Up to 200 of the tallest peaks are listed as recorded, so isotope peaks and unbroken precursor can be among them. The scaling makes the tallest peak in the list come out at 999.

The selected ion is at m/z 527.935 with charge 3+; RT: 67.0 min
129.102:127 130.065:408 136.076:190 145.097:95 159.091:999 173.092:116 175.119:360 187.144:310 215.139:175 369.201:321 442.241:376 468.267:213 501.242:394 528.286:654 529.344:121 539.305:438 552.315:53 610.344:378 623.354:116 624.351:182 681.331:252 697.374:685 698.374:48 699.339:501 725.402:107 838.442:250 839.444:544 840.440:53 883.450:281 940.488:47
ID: RQSEPTWSAAVGHR, high
PTMs: none | Calculated monoisotopic mass: 1580.7808 Da | Explained intensity: 55% | Bond coverage: 8 of 13 | Protein match: Aminopyrimidine aminohydrolase (pet, Q88I17) | Species: Pseudomonas putida | Measured neutral mass: 1580.783 Da | Order not fixed by the main ion series: R1-E4, P5-T6, G12-H13
Matched peaks:
159.09	Imm-W
175.12	y1
369.20	y3
468.27	y4
501.24	b4
539.31	y5
610.34	y6
681.33	b6-18
697.37	y7
698.37	y7 isotope
699.34	b6
883.45	y8

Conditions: The sample was obtained from Pseudomonas putida KT2440. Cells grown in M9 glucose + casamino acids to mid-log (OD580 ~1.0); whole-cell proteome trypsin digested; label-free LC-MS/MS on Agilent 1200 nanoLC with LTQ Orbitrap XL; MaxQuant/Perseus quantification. Sample conditions: strain: PaW85 (KT2440 isogenic); material: whole cells; genotype: wild type; medium: M9 glucose + casamino acids; time: mid-log phase. Digestion: trypsin. Data were collected on LTQ Orbitrap XL.